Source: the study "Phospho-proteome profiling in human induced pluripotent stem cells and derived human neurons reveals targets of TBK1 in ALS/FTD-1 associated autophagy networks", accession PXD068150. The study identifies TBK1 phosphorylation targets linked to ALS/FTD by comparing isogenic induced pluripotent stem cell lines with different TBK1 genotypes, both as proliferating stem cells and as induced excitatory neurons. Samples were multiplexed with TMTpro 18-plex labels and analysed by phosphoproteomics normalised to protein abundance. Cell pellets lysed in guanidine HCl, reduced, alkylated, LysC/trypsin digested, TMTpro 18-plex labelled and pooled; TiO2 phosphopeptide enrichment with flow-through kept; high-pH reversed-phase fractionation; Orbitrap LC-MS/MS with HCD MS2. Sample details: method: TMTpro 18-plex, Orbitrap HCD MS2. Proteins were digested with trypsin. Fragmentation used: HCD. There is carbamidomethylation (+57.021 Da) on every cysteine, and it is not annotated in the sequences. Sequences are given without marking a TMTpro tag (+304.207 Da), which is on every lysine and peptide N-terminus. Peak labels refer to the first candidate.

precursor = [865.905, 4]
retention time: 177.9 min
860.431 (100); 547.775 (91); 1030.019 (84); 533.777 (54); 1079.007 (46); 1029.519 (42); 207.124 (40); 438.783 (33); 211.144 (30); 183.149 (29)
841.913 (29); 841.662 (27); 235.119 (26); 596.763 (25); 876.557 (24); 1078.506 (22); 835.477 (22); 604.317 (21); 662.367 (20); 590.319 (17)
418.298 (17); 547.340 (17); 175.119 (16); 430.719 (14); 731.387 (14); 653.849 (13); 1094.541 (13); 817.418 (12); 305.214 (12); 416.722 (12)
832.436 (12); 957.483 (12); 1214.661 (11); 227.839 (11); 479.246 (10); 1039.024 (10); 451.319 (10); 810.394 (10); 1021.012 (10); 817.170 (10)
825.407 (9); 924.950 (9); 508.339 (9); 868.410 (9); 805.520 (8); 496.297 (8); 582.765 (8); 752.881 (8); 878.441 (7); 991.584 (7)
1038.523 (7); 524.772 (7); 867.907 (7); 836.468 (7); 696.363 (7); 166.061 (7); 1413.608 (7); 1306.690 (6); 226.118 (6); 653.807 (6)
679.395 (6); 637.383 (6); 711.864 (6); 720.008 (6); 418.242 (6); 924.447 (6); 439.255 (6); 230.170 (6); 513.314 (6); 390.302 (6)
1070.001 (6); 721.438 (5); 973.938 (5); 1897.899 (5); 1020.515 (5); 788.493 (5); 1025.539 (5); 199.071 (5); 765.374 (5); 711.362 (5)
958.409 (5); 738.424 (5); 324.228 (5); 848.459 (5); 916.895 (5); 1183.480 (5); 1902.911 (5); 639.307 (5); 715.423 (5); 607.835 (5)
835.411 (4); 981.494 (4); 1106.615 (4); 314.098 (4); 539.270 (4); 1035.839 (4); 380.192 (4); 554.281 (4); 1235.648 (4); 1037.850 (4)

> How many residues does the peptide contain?
24 residues in total.

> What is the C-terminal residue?
The residue is arginine (R).

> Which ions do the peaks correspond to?
ion	m/z
y1 +R	175.12
y4 +PTK	805.52
y5 +A	876.56
y5²⁺	438.78
y6 +D	991.58
y6²⁺	496.30
y7 +D	1106.62
y8 +E	1235.65
y9 +A	1306.69
y9²⁺	653.85
y10²⁺ +D	711.36
y13²⁺ +DDT(ph)	916.90
y16²⁺ +PLI	1078.51
b1 +I	418.30
b2 +E	547.34
b3 +D	662.37
b5 +S(ph)E	958.41
b7²⁺ +PH	596.76
y4-NH3	788.49
y11-H3PO4²⁺	752.88
y12-H3PO4²⁺	810.39
y13-H3PO4²⁺	867.91
y14-H3PO4²⁺	924.45
y16-H3PO4²⁺	1029.52
y16-NH3²⁺	1070.00
b4-H3PO4	731.39
b5-H3PO4	860.43
b6-H3PO4	957.48
b7-H3PO4	1094.54
b7-H3PO4²⁺	547.78
b8-H3PO4²⁺	604.32
a1	390.30
internal IP-CO	183.15
internal PH-CO	207.12
internal IP	211.14
internal PH	235.12
internal IPL	324.23
internal PLID	439.26
internal PLIDD	554.28
cleaved tag	305.21
y10²⁺ M+1	711.86
y13-H3PO4²⁺ M+1	868.41
y14-H3PO4²⁺ M+1	924.95
y16-H3PO4²⁺ M+1	1030.02
y16²⁺ M+1	1079.01

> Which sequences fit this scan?
IEDS(ph)EPHIPLIDDT(ph)DAEDDAPTKR
Match probability: 99%

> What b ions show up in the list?
b1, b2, b3, b5 and b7.

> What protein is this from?
Plasma membrane calcium-transporting ATPase 1 (ATP2B1, P20020), residues 1152 to 1175.